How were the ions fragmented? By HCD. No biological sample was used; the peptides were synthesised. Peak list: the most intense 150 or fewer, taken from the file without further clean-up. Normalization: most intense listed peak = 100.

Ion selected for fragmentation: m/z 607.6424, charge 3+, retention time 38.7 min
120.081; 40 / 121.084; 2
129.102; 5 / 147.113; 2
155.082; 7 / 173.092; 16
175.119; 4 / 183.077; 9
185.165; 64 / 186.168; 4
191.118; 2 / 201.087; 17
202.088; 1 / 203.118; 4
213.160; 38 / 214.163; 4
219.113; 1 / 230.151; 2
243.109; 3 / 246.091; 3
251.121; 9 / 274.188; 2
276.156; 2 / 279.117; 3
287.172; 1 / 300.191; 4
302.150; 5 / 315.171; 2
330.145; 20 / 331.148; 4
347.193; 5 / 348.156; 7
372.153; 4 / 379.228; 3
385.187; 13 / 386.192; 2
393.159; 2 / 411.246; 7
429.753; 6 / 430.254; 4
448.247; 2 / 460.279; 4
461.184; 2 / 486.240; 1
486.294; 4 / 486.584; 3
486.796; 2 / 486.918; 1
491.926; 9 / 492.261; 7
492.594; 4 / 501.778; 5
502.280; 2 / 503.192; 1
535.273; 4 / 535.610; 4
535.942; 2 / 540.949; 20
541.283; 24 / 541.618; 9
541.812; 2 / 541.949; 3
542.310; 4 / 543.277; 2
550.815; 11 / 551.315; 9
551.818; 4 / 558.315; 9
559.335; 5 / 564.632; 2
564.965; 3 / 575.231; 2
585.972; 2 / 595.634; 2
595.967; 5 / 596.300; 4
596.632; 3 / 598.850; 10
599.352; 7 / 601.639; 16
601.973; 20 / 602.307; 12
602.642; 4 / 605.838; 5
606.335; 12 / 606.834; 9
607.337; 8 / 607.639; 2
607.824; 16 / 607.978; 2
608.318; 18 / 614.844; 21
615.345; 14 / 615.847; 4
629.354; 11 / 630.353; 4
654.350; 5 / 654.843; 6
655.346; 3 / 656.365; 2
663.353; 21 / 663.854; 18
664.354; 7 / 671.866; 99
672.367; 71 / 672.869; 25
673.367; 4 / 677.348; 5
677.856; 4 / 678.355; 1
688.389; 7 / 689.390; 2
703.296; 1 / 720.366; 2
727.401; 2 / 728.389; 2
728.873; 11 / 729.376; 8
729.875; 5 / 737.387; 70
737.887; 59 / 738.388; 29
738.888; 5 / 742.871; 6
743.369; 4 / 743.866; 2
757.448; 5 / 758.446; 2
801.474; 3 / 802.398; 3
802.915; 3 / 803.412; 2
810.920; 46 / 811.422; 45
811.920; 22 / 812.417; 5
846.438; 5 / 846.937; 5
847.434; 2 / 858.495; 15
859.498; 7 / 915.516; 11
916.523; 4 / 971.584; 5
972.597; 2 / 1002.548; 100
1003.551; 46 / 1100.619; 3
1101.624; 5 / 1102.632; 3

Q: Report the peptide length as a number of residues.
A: It has 15 residues.

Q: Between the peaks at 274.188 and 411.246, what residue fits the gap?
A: The separation is 137.058, consistent with histidine (H) at residue mass 137.059.

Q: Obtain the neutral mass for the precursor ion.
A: Mass (neutral) 1819.905 Da, computed as (m/z − 1.00728) × 3.

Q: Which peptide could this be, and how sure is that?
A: EAFMNQEITKAFHVR
Estimated probability: 99%
Next best: none close

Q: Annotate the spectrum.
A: 120.081 F immonium, 121.084 F immonium iso1, 173.092 a2, 175.119 y1, 183.077 b2-H2O, 191.118 int(AF-CO), 201.087 b2, 202.088 b2 iso1, 219.113 int(AF), 230.151 int(TK), 243.109 int(NQ), 246.091 int(MN), 251.121 int(FM-CO), 274.188 y2, 279.117 int(FM), 330.145 b3-H2O, 331.148 b3-H2O iso1, 348.156 b3, 372.153 int(NQE), 379.228 y6++, 393.159 int(FMN), 411.246 y3, 429.753 y7++, 430.254 y7++ iso1, 461.184 b4-H2O, 486.294 y8++, 486.796 y8++ iso1, 491.926 y12+++, 492.261 y12+++ iso1, 492.594 y12+++ iso2, 503.192 int(MNQE), 540.949 y13+++, 541.283 y4-NH3, 541.812 y9-H2O++, 550.815 y9++, 551.315 y9++ iso1, 551.818 y9++ iso2, 558.315 y4, 564.632 y14+++, 564.965 y14+++ iso1, 575.231 b5-H2O, 601.639 precursor-H2O+++, 601.973 precursor-H2O+++ iso1, 602.307 precursor-H2O+++ iso2, 602.642 precursor-H2O+++ iso3, 605.838 y10-H2O++, 607.639 precursor+++, 607.978 precursor+++ iso1, 614.844 y10++, 615.345 y10++ iso1, 615.847 y10++ iso2, 629.354 y5, 630.353 y5 iso1, 663.353 y11-NH3++, 663.854 y11-NH3++ iso1, 664.354 y11-NH3++ iso2, 671.866 y11++, 672.367 y11++ iso1, 672.869 y11++ iso2, 673.367 y11++ iso3, 728.873 y12-NH3++, 729.376 y12-NH3++ iso1, 729.875 y12-NH3++ iso2, 737.387 y12++, 737.887 y12++ iso1, 738.388 y12++ iso2, 738.888 y12++ iso3, 757.448 y6, 758.446 y6 iso1, 810.920 y13++, 811.422 y13++ iso1, 811.920 y13++ iso2, 812.417 y13++ iso3, 846.438 y14++, 846.937 y14++ iso1, 847.434 y14++ iso2, 858.495 y7, 859.498 y7 iso1, 971.584 y8, 1100.619 y9